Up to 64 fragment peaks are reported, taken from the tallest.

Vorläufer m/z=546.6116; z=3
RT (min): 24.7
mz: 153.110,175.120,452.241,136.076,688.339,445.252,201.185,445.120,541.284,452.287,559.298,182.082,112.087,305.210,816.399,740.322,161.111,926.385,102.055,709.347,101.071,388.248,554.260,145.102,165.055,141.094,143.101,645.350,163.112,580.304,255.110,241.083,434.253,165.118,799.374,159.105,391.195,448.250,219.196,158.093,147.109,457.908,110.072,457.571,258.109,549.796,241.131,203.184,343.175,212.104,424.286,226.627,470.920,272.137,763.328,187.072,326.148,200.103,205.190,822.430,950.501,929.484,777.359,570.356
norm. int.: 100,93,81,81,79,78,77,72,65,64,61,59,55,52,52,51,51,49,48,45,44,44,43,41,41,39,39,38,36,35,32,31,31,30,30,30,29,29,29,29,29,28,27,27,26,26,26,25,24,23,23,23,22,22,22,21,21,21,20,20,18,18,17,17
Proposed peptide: (+304.21)-M(+15.99)QELQEAQNAR (0.99)
Mods: an iTRAQ 8-plex tag on the N-terminus and oxidation on M1 | Chemical formula: C59[13C]7H112N21[15N]O24S | Calculated monoisotopic mass: 1636.8146 Da | Precursor error: -1.0 ppm | Explained intensity: 32% | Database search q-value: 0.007 | Order taken from the database: A7-A10
Ions assigned: 175.120 is y1, 452.241 is b1, 688.339 is y6, 559.298 is y5, 112.087 is imm. R-NH3, 305.210 is whole tag, 816.399 is y7, 102.055 is imm. E, 709.347 is b3, 101.071 is imm. Q, 645.350 is b3-CH4SO, 580.304 is b2, 799.374 is y7-NH3, 158.093 is y1-NH3, 343.175 is y3-NH3, 822.430 is b4, 950.501 is b5, 929.484 is y8

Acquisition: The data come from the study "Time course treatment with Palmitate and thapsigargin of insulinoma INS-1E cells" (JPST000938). Taxon: Rattus rattus. Sample details: material: INS-1E insulinoma cells; strain: INS-1E. Protease used: trypsin. Fragmentation: HCD; instrument: LTQ Orbitrap Velos.